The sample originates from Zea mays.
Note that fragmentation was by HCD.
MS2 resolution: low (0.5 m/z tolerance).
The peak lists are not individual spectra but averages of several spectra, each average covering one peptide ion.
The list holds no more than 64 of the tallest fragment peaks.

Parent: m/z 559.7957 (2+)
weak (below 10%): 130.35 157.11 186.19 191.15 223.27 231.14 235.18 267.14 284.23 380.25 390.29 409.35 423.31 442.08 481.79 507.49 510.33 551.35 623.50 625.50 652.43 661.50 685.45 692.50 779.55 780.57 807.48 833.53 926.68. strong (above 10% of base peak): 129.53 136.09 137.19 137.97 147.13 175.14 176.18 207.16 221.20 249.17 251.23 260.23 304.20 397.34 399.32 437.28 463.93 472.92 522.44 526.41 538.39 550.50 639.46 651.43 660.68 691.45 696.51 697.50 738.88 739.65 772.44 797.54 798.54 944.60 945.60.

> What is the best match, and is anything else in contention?
SSFTGLEHLK [high]

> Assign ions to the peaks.
260.23 -> y2 | 397.34 -> y3 | 526.41 -> y4 | 639.46 -> y5 | 696.51 -> y6 | 797.54 -> y7 | 399.32 -> y7++ | 944.60 -> y8 | 472.92 -> y8++ | 175.14 -> b2 | 423.31 -> b4 | 779.55 -> y7-H2O | 390.29 -> y7-H2O++ | 926.68 -> y8-H2O | 157.11 -> b2-H2O | 304.20 -> b3-H2O | 147.13 -> a2 or y1 | 697.50 -> y6 13C | 798.54 -> y7 13C | 945.60 -> y8 13C

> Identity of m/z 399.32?
The peak at m/z 399.32 comes from y7++, that is, the last 7 residues (TGLEHLK), charge 2+.

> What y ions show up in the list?
y2, y3, y4, y5, y6, y7 and y8.